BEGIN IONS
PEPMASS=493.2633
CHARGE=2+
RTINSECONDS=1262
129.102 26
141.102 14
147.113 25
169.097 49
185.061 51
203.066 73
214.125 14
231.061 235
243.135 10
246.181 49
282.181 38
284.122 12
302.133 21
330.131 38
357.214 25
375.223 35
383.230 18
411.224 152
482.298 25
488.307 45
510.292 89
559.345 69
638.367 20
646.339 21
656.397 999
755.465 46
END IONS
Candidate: DDVPAIEVK
Estimated confidence: 99%
Runners-up: none
Chemical formula: C43H72N10O16; Theoretical neutral mass: 984.5128 Da; Precursor mass error: -0.7 ppm; Bonds covered: 7 of 8; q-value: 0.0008
Peak annotations: 656.40: y6, 231.06: b2, 411.22: internal PAIE, 510.29: internal PAIEV, 203.07: a2, 559.35: y5, 246.18: y2, 169.10: internal PA, 755.47: y7, 488.31: y4, 330.13: b3, 282.18: internal PAI, 375.22: y3, 129.10: y1-H2O, 147.11: y1, 357.21: y3-H2O, 302.13: a3, 141.10: internal PA-CO, 243.14: internal IE

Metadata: The digestion used trypsin.